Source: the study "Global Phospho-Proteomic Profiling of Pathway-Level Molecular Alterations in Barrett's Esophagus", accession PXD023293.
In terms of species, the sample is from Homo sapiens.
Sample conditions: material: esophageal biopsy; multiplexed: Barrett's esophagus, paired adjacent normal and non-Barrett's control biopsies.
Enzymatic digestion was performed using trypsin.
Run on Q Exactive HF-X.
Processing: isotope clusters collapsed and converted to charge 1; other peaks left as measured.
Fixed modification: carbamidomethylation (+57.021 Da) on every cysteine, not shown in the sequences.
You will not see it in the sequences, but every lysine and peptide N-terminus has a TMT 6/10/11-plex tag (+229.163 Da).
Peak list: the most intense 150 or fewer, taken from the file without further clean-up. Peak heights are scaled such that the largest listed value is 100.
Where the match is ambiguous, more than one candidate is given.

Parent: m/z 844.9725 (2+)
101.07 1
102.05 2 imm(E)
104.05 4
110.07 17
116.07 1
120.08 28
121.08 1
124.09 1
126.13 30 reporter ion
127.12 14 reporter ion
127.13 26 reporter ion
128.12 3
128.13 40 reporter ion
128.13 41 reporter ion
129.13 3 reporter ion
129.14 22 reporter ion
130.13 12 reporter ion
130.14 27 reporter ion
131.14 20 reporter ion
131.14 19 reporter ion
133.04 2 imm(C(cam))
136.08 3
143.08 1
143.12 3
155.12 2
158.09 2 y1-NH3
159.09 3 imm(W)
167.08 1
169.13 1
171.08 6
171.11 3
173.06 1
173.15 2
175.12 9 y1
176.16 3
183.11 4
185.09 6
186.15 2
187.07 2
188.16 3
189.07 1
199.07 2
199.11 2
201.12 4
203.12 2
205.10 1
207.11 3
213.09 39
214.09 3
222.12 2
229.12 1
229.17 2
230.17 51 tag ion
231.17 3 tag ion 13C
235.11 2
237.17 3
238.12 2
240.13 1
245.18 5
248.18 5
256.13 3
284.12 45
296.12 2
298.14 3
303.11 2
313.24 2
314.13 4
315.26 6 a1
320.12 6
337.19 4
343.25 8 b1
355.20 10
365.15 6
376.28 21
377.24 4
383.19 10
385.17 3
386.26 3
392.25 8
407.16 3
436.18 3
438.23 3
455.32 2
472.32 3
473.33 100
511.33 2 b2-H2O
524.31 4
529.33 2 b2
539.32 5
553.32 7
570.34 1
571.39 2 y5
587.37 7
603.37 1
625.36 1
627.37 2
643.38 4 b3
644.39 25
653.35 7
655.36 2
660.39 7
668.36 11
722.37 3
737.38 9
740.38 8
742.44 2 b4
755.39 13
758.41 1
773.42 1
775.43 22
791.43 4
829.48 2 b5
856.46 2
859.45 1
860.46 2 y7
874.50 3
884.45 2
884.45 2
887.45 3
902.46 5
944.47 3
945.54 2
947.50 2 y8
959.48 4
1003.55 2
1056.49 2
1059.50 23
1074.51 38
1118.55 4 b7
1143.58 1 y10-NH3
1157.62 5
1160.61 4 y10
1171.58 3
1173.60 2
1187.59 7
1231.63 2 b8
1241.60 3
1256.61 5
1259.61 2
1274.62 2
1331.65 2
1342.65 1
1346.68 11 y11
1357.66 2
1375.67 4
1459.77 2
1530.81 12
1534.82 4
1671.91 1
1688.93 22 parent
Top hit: LWNVSCELLGIR
Estimated confidence: probable, 90%
Modified residues: only the fixed ones | Calculated mass: 1687.9283 Da | Share of listed intensity explained: 36% | Bond coverage: 8 of 11 | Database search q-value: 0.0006 | From protein: Retinol dehydrogenase 12 (RDH12, Q96NR8) | Location: 303-314 | Organism: Homo sapiens